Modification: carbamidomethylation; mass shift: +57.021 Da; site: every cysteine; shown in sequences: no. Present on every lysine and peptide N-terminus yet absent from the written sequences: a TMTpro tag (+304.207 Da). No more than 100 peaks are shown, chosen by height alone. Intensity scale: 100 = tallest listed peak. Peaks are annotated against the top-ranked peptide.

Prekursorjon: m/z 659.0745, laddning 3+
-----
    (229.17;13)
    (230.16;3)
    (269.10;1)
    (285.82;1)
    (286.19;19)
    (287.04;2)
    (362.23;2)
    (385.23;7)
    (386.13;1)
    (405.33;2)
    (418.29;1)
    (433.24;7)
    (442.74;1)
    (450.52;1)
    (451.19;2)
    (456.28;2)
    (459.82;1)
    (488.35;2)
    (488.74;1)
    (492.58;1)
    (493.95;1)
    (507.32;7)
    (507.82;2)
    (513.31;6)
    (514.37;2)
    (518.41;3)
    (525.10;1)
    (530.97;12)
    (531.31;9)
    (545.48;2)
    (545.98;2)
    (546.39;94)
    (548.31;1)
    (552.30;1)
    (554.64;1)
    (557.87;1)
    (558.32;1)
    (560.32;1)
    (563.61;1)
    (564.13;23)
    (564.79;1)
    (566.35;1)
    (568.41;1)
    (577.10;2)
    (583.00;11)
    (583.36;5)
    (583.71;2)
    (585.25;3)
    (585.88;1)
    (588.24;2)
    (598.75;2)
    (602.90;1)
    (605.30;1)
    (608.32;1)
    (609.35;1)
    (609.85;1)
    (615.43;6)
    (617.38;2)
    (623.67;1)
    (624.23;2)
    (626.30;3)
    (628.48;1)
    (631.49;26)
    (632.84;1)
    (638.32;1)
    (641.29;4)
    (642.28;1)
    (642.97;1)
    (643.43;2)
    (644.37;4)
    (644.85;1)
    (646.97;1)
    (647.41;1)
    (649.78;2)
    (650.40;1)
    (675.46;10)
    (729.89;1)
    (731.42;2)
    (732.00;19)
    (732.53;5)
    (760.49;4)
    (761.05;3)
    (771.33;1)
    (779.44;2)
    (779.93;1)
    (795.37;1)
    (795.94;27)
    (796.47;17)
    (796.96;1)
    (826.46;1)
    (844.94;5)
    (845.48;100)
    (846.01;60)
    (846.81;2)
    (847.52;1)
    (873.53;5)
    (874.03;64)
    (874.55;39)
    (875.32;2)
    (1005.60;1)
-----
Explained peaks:
229.17 y2
286.19 y3
385.23 y4
386.13 y4 13C
456.28 y5
513.31 y6
514.37 y6 13C
626.30 y7
675.46 b7++ or a4
732.00 b8++
760.49 b9++
795.94 b10++
845.48 b11++
874.03 b12++
Candidate peptides:
* LVADKDVLGAVGPL (confidence 99%)
Modifications: only the fixed ones
Chemical formula: C78[13C]14H157N17[15N]4O25
Calculated monoisotopic mass: 1974.2011 Da
Error: +0.3 ppm
Explained intensity: 39%
Bond coverage: 6 of 13
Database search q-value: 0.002
Observed mass: 1974.202 Da
Specificity: one end was not made by the enzyme

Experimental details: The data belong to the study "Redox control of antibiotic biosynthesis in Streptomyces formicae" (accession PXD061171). organism=Streptomyces formicae. Experimental condition: material: whole-cell biomass; medium: SFM agar; time: 5 days growth. Cleaved with trypsin. The mass spectrometer used was Orbitrap Eclipse, with CID as the fragmentation method. The fragment scans are low resolution (about ±0.5 m/z).